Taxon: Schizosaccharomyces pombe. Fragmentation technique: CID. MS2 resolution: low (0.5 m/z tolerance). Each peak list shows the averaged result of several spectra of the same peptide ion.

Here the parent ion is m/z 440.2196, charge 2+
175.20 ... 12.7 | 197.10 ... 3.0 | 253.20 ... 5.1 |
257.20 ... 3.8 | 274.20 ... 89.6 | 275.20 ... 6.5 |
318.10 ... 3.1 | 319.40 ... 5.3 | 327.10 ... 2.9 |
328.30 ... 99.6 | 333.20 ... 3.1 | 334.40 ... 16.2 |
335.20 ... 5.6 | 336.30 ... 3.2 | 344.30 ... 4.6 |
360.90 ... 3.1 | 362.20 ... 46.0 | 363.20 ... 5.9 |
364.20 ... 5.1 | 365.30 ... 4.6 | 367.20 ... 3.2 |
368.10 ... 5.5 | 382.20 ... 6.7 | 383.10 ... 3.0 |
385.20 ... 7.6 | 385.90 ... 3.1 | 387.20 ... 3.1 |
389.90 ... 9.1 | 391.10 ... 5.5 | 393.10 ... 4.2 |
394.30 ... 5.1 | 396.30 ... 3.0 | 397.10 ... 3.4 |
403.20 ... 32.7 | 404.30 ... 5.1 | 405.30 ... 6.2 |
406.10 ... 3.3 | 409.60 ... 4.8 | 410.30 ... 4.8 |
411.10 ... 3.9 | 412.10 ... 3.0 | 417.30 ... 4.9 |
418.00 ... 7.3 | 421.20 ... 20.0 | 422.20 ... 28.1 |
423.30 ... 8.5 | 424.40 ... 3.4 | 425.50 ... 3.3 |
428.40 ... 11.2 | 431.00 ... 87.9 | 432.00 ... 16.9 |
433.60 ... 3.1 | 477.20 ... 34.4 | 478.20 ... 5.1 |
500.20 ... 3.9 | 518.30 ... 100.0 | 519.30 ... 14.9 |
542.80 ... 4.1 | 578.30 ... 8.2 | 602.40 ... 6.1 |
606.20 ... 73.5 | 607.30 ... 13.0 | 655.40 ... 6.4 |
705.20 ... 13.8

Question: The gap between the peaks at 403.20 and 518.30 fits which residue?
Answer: Gap of 115.10 observed, consistent with residue mass 115.03 for aspartate (D).

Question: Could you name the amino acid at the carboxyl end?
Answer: The residue is arginine (R).

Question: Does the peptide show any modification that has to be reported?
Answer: Yes, report cyclisation to pyroglutamate on Q1.

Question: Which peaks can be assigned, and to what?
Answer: 518.30: y4 | 328.30: y5++ | 274.20: y2 | 431.00: parent-H2O++ | 606.20: b5 | 362.20: b3 | 477.20: b4 | 403.20: y3 | 519.30: y4 isotope | 705.20: b6 | 607.30: b5 isotope | 175.20: y1 | 578.30: a5 | 655.40: y5 | 363.20: b3 isotope | 478.20: b4 isotope | 404.30: y3 isotope | 257.20: y2-NH3 | 197.10: a2

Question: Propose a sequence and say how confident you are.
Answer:
1. Q(-17.03)IHDEVR 99%

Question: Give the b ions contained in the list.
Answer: b3, b4, b5 and b6.